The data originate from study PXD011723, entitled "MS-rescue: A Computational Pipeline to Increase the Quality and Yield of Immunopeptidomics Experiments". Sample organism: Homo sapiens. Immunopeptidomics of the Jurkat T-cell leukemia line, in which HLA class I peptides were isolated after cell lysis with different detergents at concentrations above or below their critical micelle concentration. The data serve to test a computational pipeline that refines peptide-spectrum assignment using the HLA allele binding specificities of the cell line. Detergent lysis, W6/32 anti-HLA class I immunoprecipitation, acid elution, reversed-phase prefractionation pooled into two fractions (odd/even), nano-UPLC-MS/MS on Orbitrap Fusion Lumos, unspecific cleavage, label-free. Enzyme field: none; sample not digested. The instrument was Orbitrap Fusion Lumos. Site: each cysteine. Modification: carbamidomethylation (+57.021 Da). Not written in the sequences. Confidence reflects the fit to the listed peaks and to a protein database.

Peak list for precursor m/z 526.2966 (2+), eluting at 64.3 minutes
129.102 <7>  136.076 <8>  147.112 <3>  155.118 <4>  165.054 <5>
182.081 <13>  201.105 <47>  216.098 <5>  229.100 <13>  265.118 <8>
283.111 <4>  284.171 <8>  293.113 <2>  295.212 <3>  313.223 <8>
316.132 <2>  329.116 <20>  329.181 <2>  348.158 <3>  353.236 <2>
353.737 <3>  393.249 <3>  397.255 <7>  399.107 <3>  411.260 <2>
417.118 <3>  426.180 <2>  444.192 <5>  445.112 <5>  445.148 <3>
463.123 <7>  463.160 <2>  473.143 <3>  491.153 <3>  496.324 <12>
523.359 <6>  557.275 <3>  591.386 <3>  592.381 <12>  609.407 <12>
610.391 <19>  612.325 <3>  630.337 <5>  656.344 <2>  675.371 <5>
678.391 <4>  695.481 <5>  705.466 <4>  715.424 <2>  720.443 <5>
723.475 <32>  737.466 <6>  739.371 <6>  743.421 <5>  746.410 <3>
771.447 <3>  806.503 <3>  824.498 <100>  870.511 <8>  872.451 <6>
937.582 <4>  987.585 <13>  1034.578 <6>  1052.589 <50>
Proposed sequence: KLAPISIM[+15.9949]Y, 99%
Mods: oxidation on M8
Elemental formula: C49H82N10O13S
Error: +0.3 ppm
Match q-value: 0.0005
Protein: NADH-ubiquinone oxidoreductase chain 2 (MT-ND2, P03891)
Protein positions: 135-143
Protein's organism: Homo sapiens
Stretches of unproven order: K1-A3, P4-I5
Ion assignments:
mz,ion
136.076,imm. Y
182.081,y1
265.118,y2-CH4SO
295.212,b3-H2O
313.223,b3
329.116,y2
348.158,internal SIM[+15.9949]
353.236,b7-H2O^2+
393.249,b4-NH3
411.260,internal PISI
523.359,b5
592.381,b6-H2O
610.391,b6
675.371,y6-CH4SO
695.481,a7
705.466,b7-H2O
723.475,b7
739.371,y6
746.410,y7-CH4SO
870.511,b8